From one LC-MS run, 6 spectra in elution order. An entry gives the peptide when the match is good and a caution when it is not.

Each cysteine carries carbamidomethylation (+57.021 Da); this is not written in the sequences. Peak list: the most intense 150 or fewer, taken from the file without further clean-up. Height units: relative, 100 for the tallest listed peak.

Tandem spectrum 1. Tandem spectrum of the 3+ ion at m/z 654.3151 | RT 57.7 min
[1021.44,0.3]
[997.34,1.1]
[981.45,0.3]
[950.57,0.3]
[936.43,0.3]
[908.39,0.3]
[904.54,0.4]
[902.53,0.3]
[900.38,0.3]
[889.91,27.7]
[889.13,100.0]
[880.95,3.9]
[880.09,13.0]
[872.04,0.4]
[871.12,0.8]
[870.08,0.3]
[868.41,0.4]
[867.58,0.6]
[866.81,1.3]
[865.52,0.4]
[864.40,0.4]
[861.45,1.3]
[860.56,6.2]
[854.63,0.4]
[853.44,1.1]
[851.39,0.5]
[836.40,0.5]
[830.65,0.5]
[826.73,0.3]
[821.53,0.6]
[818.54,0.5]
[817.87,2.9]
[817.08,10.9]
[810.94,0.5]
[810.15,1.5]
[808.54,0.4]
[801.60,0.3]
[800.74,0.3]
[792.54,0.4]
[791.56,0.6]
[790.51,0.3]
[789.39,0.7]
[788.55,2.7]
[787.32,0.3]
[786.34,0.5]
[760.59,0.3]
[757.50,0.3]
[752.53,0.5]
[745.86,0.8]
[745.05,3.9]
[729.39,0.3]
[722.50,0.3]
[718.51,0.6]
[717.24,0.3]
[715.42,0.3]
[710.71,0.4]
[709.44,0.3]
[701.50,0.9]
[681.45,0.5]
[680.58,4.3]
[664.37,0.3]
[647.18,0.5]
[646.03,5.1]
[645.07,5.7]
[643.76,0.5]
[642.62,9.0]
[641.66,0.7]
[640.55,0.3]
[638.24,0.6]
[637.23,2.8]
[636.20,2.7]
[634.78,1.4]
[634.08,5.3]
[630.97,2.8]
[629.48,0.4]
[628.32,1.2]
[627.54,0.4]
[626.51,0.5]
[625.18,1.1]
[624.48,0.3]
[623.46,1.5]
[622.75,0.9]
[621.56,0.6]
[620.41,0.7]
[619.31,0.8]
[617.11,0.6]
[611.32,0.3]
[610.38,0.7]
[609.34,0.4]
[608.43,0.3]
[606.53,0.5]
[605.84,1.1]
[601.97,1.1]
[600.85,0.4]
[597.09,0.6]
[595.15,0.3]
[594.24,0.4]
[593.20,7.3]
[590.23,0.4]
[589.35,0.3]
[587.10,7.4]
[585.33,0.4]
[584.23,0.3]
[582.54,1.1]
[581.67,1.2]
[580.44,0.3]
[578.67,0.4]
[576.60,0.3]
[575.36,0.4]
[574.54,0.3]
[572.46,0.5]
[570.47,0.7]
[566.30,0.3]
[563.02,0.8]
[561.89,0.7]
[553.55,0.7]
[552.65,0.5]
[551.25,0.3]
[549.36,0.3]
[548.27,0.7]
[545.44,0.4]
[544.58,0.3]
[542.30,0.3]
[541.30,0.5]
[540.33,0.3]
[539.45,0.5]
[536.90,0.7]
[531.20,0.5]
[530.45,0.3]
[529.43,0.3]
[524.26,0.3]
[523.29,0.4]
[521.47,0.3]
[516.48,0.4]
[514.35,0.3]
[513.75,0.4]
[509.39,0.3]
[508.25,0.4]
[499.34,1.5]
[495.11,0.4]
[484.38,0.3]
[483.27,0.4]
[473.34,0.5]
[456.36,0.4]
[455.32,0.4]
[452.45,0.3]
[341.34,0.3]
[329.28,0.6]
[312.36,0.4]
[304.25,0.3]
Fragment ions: y12++ 680.58, y13++ 745.05, y14++ 788.55, y15++ 817.08, y16++ 860.56, y17++ 889.13, y17+++ 593.20, y18+++ 630.97, y17-H2O++ 880.09
Top candidate: AIGSGSEGAQQALQDTYHK, strong, 90%
Molecular formula: C82H129N25O31 | Matched intensity: 52%

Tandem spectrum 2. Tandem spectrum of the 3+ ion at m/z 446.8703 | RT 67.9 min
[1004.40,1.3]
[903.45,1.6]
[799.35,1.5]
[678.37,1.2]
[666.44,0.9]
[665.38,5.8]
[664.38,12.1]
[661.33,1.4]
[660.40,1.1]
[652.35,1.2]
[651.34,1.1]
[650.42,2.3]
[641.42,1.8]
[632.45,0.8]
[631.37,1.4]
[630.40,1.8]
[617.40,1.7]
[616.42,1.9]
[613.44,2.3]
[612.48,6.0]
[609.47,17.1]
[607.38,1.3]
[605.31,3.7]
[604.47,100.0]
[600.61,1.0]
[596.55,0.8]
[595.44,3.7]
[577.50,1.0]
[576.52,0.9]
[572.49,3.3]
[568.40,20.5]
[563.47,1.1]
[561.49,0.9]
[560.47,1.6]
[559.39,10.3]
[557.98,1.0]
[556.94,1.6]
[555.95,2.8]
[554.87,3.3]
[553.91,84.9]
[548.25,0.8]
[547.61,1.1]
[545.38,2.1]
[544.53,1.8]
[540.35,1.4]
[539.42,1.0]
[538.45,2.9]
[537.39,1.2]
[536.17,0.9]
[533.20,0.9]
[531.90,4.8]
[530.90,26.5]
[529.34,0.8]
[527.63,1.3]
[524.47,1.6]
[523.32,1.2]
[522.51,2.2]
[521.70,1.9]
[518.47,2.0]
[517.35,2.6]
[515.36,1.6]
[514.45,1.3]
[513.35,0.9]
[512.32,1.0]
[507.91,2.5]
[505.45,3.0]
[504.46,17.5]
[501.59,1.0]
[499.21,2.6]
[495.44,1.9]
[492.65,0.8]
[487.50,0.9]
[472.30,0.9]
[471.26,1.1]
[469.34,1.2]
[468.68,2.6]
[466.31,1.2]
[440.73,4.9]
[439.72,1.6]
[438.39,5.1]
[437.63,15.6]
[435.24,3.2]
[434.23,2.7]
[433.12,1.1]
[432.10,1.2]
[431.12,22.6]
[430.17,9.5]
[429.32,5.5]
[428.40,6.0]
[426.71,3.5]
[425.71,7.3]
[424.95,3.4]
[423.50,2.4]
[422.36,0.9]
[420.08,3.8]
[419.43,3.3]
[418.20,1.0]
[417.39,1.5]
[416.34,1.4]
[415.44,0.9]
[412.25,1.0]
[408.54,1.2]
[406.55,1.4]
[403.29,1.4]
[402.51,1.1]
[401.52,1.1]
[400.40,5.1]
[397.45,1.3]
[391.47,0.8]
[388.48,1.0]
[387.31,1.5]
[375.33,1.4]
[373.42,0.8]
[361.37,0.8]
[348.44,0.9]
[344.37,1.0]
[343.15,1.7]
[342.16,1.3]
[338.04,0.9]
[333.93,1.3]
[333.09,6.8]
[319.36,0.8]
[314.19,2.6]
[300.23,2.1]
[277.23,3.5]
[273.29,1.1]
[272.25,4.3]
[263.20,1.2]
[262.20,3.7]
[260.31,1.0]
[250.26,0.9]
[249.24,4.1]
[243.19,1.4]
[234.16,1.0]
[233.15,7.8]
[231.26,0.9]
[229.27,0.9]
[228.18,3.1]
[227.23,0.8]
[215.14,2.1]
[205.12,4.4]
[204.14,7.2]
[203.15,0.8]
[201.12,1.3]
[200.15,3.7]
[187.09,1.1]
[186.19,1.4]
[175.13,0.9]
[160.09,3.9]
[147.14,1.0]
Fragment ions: y2 204.14, y6++ 400.40, y7++ 468.68, y8++ 504.46, y9++ 553.91, y10++ 604.47, b2 233.15, b7++ 437.63, b9++ 568.40, b2-H2O 215.14, b3-H2O 314.19, b9-H2O++ 559.39
Top candidate: MTVAHM[+15.9949]WFDGK, very strong, 99%
Molecular formula: C60H87N15O16S2 | Matched intensity: 44%

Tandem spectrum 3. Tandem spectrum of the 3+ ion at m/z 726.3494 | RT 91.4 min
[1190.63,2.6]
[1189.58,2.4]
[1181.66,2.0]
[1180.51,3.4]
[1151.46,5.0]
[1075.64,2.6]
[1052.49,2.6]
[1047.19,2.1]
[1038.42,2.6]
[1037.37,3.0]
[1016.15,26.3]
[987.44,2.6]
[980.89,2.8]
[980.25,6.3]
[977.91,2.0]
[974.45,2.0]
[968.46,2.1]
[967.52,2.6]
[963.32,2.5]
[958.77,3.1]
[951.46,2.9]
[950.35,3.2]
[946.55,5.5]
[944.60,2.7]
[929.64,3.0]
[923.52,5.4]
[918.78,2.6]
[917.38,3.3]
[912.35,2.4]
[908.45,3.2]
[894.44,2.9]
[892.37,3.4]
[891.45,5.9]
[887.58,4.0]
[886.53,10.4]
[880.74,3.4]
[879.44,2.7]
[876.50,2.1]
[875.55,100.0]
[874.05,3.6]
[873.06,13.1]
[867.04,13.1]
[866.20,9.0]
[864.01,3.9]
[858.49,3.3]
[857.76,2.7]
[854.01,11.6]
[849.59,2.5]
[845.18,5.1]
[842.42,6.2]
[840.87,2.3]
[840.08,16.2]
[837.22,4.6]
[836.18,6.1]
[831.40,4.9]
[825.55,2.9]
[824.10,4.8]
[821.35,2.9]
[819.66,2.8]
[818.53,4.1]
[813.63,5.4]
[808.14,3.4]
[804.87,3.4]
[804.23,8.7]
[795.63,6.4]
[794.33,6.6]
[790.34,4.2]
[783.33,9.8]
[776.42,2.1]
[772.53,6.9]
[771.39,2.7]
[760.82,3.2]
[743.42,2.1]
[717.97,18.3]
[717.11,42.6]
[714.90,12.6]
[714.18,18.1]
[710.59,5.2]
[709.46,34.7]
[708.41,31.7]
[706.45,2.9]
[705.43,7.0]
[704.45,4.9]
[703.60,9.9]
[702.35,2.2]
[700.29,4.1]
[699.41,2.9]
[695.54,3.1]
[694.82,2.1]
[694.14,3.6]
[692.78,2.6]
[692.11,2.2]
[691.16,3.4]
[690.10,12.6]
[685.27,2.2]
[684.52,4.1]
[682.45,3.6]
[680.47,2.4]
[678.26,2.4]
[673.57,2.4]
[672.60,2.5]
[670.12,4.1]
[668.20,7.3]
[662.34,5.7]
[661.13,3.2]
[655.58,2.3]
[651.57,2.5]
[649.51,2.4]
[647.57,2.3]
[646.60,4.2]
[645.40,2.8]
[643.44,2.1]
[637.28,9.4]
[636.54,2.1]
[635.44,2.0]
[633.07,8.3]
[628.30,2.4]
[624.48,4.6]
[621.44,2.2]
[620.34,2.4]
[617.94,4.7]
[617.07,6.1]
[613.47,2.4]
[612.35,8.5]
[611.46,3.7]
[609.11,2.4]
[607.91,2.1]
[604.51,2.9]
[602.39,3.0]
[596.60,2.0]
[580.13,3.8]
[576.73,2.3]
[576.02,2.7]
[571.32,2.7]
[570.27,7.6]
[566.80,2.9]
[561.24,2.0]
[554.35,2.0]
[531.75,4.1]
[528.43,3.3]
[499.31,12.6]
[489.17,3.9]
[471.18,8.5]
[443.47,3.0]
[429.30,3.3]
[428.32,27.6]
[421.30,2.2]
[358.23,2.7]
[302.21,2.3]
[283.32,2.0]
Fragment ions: y4 428.32, y5 499.31, y6 612.35, y7 772.53, y8 886.53, y15++ 804.23, y16++ 854.01, b4 471.18, b5 570.27, b7 771.39, b8 842.42, b14++ 783.33, b15++ 840.08, b16++ 875.55, b19++ 1016.15, b12-H2O++ 637.28, b13++ or y13++ 703.60, y4 iso1 429.30, b5 iso1 571.32, y6 iso1 613.47, y8 iso1 887.58
Top candidate: DQNIVSNASCTTNCLAPLAK, very strong, 99%
Molecular formula: C88H149N27O33S2 | Matched intensity: 33%

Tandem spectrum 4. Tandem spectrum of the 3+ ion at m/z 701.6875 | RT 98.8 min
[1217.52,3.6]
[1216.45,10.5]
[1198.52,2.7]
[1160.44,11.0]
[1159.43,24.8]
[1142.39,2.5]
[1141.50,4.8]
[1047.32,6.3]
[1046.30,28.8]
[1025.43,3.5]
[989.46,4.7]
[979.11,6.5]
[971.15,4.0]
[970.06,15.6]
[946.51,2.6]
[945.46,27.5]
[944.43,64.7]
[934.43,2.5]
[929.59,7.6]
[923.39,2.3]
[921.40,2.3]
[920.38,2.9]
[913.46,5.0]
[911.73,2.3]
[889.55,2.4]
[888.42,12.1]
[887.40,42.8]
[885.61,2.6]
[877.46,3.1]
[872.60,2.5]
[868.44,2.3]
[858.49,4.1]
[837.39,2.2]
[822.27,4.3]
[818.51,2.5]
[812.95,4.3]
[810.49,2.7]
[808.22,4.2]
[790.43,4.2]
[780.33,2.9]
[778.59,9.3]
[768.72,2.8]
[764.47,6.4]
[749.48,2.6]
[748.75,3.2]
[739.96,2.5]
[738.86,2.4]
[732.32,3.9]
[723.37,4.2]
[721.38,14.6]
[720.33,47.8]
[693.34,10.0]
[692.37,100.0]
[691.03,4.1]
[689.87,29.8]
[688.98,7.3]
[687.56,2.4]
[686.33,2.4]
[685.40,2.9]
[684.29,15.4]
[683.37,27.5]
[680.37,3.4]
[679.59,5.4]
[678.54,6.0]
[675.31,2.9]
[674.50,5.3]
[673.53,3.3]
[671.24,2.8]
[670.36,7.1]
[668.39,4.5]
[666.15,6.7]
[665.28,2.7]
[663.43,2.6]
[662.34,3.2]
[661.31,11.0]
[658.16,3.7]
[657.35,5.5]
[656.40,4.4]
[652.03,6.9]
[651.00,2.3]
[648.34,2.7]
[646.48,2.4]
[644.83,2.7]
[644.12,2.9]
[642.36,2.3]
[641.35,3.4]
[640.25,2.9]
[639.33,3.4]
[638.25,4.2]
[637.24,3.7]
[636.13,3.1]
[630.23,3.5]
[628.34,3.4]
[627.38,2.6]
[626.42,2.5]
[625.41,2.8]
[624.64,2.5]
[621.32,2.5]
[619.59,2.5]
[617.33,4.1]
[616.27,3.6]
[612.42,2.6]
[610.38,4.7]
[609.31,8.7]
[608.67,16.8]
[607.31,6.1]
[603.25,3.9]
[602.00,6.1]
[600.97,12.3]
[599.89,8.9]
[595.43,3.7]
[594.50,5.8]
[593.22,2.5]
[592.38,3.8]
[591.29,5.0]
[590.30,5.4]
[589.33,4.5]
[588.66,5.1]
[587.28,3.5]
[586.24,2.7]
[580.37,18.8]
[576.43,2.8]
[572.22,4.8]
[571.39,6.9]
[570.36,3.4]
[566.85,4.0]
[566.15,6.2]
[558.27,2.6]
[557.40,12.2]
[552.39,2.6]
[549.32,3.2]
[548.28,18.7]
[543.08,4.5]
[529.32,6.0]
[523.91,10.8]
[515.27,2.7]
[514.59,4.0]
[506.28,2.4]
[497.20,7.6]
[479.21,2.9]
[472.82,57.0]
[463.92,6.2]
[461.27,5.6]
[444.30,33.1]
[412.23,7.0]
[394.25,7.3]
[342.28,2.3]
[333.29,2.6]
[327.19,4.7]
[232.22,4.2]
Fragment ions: y4 461.27, y5 548.28, y6 661.31, y7 790.43, y8 887.40, y8++ 444.30, y9 944.43, y9++ 472.82, y14++ 692.37, b6 720.33, b9 989.46, b10 1046.30, b10++ 523.91, b11 1159.43, b11++ 580.37, b12 1216.45, b12++ 608.67, b15++ 778.59, y14-H2O++ 683.37, b12-H2O++ 599.89, b19-H2O++ 970.06, y5 iso1 549.32, y6 iso1 662.34, b6 iso1 721.38, y8 iso1 888.42, y9 iso1 945.46, b10 iso1 1047.32, b11 iso1 1160.44, b12 iso1 1217.52
Top candidate: QMVTM[+15.9949]IPGDGIGPEISQSVK, moderate, 70%; else QM[+15.9949]VTMIPGDGIGPEISQSVK, very weak, 30%

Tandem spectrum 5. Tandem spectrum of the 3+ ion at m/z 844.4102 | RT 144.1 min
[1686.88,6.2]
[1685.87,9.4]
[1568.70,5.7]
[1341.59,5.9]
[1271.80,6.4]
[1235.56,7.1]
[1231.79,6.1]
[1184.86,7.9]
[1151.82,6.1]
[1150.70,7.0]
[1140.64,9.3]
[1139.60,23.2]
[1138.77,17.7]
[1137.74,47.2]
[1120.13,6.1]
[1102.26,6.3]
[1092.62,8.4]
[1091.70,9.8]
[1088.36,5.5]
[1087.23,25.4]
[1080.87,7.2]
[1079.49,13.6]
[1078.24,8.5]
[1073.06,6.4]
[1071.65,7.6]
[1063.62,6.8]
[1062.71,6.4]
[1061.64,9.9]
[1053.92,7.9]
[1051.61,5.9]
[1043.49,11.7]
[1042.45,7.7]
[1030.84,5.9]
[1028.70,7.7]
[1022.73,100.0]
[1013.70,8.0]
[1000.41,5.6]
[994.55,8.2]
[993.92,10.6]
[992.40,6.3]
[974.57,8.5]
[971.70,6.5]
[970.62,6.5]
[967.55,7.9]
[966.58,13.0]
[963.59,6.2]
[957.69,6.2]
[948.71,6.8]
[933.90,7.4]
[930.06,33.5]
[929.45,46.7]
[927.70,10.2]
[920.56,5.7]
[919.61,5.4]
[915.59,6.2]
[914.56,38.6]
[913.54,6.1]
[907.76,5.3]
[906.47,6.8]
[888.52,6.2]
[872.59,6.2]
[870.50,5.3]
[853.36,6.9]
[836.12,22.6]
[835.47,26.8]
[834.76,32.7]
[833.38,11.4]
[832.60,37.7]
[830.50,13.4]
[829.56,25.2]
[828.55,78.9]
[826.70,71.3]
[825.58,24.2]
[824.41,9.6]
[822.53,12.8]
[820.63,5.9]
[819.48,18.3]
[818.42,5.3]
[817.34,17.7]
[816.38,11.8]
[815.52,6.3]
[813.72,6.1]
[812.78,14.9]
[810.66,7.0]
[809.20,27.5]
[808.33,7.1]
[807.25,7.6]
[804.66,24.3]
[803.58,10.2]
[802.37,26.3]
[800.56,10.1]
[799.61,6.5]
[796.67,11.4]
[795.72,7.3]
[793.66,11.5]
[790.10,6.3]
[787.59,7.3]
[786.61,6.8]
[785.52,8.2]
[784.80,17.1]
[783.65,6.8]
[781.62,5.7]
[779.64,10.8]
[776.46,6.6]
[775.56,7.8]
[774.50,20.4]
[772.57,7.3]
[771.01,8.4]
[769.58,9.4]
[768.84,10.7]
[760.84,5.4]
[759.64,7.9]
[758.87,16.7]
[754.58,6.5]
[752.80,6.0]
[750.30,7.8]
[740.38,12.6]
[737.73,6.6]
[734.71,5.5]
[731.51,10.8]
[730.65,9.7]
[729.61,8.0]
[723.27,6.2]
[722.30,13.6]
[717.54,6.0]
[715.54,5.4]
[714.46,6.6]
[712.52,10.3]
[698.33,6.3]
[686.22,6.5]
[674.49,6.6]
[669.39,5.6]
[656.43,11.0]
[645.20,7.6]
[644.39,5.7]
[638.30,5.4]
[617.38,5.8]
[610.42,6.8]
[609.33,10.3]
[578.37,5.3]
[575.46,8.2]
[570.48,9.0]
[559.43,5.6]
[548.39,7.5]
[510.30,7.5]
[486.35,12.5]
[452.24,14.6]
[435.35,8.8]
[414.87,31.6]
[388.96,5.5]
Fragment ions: y5 575.46, y7 731.51, y8 828.55, y8++ 414.87, y9 927.70, y13++ 712.52, y14++ 768.84, y15++ 804.66, y18++ 993.92, y19++ 1022.73, y20++ 1087.23, y21++ 1137.74, y21+++ 758.87, y11-H2O++ 570.48, y6-H2O or b6-H2O 656.43, y17++ or b17++ 929.45, y8 iso1 829.56
Top candidate: EQTEGEYSALEHETVPGVVESLK, very strong, 99%
Molecular formula: C109H171N27O42 | Matched intensity: 26%

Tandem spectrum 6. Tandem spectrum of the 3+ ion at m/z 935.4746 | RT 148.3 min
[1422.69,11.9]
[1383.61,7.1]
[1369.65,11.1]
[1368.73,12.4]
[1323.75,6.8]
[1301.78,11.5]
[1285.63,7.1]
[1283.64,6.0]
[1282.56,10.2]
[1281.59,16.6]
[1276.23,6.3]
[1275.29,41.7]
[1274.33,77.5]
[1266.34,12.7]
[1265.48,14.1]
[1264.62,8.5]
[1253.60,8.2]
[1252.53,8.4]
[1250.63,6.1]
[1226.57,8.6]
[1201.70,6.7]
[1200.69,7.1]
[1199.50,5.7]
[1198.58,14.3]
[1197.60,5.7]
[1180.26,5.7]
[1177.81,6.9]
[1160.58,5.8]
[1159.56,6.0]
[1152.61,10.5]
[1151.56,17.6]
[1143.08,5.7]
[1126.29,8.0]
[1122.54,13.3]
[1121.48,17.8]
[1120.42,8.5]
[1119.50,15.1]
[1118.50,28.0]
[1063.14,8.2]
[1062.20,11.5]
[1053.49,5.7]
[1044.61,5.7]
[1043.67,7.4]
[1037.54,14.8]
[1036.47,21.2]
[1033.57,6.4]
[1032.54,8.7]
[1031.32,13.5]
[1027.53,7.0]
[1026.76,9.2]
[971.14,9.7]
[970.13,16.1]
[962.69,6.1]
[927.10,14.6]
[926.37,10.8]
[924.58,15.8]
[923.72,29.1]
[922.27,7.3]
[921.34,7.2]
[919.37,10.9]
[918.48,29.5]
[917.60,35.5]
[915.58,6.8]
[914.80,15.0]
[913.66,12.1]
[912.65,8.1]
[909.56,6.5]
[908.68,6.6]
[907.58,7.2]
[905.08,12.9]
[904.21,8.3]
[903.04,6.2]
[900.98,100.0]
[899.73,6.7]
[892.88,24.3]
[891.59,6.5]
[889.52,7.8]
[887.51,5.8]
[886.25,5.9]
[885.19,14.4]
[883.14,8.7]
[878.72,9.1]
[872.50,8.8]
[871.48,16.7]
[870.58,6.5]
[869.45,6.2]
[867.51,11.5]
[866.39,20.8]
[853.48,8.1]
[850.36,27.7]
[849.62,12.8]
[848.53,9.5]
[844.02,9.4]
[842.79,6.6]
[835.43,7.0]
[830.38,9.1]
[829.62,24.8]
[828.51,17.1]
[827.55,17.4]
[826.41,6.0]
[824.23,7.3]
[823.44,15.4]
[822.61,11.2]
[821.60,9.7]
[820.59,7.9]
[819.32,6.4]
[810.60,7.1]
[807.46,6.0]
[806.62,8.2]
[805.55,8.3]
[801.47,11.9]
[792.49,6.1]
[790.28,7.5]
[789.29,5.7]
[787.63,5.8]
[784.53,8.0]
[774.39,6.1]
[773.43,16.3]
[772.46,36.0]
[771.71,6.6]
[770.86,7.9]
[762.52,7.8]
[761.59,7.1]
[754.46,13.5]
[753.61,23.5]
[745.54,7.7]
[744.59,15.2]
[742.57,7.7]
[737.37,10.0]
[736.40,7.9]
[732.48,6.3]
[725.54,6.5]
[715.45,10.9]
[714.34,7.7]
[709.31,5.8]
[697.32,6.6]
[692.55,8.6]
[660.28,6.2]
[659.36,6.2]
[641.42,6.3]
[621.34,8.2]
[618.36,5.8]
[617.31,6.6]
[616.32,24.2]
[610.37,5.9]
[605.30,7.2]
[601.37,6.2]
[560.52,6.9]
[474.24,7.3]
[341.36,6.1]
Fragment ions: y5 616.32, y6 715.45, y7 772.46, y8 871.48, y9 1031.32, y10 1118.50, y11 1281.59, y14++ 770.86, y15++ 827.55, y16++ 885.19, y18++ 970.13, y19++ 1026.76, y20++ 1062.20, y21++ 1126.29, y24++ 1274.33, b8 866.39, b11 1151.56, b14 1422.69, y8-H2O 853.48, b8-H2O 848.53, b10 or b20-H2O++ 1036.47, b12 or y11-NH3 1264.62, y5 iso1 617.31, y7 iso1 773.43, b8 iso1 867.51, y8 iso1 872.50, y10 iso1 1119.50, b11 iso1 1152.61, y11 iso1 1282.56
Top candidate: [+42.0106]-SKPAQQAIGIDLGTTYSCVGVFQHGK, very strong, 99%
Molecular formula: C123H194N34O39S | Matched intensity: 28%

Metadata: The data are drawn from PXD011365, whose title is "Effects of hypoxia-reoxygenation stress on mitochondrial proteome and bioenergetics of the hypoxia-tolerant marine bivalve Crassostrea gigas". Sample from Magallana gigas. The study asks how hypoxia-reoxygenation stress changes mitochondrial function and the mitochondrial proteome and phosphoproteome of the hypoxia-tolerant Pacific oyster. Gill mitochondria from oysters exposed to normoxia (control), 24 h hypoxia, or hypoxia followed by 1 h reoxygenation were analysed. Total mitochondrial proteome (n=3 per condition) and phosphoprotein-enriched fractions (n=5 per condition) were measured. Sample details: material: gill mitochondria; extract: phosphoprotein-enriched mitochondrial proteins. The proteins were cleaved with trypsin. Precursor fragmentation: CID. Expect fragment mass errors of up to 0.5 m/z.